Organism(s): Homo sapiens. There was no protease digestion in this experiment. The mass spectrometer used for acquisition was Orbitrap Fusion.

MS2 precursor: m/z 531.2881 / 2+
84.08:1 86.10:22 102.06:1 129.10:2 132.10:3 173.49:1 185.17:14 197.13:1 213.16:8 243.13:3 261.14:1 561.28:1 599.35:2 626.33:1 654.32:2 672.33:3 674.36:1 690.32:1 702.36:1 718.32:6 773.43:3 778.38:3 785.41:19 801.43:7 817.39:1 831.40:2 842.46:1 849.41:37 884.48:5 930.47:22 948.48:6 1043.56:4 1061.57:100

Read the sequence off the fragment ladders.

From precursor m/z 531.2881 and charge 2+, the neutral mass comes to 1060.562 Da.

y series (read from the C-terminus; start 19.018, water plus a proton):
y1 132.10: +113.08 = L/I
y2 261.14: +129.04 = E
y? 778.38: +517.24 = residues not identified by this step
y? 849.41: +71.03 = A
y? 948.48: +99.07 = V
Last y ion to MH+: 113.09 = L/I

b series, read from the N-terminus, starting from a proton (1.007):
b2 213.16: +212.15 = possibly L/I + V (order not shown)
b? 702.36: +489.20 = residues not identified by this step
b? 801.43: +99.07 = V
b? 930.47: +129.04 = E
Gap from the last b ion to MH+ - H2O: 113.09 = L/I

From b 702.36, y 778.38 and the neutral mass: 418.16 = residues not identified by this step

Combined: LVA<gap 418.16>VEL. These steps give only the mass of each gap. L = Leu or Ile.

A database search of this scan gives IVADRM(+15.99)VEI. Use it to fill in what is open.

418.16 Da is DRM(+15.99), whose residues add up to 418.163.
Total: 1060.559 Da calculated, 1060.562 Da from the precursor.

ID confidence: very strong, 99%
Fragment assignments: 86.10 imm L/I, 102.06 imm E, 132.10 y(1), 185.17 a(2), 213.16 b(2), 243.13 y(2)-H2O, 261.14 y(2), 599.35 y(5)-CH4SO, 674.36 a(6), 702.36 b(6), 773.43 a(7), 778.38 y(6), 785.41 y(7)-CH4SO, 801.43 b(7), 831.40 y(7)-H2O, 849.41 y(7), 884.48 y(8)-CH4SO, 930.47 b(8), 948.48 y(8), 1061.57 p